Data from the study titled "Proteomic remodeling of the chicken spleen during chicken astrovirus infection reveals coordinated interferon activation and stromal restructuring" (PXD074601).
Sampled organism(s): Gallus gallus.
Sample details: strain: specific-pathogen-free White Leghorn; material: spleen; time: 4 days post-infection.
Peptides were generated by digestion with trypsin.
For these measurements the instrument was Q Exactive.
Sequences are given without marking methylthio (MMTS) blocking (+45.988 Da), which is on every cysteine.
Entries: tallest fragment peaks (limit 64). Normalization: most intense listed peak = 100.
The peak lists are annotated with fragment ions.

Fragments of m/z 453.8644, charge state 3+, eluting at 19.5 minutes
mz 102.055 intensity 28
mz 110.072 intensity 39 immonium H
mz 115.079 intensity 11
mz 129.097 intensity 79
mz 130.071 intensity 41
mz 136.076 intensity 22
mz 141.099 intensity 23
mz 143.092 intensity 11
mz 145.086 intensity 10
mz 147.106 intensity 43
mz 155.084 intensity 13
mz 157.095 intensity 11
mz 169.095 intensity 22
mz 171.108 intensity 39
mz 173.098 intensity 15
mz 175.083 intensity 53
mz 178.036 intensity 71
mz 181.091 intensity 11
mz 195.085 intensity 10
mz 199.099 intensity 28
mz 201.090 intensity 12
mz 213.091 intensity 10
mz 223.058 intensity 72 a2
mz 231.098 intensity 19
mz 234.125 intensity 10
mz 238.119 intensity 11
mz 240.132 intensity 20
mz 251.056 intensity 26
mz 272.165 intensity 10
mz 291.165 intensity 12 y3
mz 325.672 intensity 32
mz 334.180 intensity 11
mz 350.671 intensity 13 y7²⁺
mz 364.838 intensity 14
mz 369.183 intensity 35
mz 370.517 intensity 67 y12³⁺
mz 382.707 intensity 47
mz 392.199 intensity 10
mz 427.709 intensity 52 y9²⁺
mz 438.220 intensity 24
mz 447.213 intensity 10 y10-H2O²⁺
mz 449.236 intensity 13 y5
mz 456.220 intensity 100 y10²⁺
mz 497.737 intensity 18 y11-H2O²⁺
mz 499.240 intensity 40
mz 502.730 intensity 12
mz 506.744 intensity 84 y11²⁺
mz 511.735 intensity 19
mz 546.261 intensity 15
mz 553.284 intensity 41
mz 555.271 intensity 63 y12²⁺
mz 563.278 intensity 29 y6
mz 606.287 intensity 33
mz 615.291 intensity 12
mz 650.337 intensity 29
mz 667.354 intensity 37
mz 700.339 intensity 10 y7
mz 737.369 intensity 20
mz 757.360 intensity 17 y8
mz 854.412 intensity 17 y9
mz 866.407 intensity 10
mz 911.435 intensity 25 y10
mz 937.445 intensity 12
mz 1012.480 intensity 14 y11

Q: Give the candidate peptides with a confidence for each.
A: CTPTGPGHNSAGSK [0.99]